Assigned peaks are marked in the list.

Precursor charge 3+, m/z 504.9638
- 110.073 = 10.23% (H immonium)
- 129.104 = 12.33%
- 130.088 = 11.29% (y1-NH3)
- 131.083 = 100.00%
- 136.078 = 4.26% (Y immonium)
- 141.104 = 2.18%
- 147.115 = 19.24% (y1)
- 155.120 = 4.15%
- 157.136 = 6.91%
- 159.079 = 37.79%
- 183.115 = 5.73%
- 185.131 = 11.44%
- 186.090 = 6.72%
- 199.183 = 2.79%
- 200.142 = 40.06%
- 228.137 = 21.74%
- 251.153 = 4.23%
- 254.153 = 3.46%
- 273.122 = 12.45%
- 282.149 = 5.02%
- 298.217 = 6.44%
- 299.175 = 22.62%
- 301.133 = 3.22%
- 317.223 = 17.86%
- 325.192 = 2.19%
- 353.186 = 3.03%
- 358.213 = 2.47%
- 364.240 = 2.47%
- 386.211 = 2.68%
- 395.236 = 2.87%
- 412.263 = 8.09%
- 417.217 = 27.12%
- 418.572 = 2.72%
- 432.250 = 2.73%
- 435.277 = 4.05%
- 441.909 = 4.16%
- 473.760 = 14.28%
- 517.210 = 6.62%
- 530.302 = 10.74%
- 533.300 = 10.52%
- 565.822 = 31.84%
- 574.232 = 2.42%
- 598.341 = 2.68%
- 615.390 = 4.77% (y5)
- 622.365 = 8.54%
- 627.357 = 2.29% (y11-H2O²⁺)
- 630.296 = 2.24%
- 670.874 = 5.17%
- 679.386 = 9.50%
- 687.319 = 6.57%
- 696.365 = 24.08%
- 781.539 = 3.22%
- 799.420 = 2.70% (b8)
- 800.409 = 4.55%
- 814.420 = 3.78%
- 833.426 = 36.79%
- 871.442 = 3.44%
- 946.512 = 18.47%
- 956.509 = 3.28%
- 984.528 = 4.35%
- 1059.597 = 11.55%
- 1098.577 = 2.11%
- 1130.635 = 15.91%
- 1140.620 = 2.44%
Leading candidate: AVAHLSGYVLQNIK
Est. probability: 0.60
Also possible: none
Precursor neutral mass: 1511.870 Da

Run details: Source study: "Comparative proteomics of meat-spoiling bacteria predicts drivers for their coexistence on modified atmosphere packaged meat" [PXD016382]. Sample conditions: material: bacterial cells; medium: meat simulation medium; time: exponential growth phase. enzyme=trypsin. Recorded with HCD fragmentation (instrument: Q Exactive HF-X).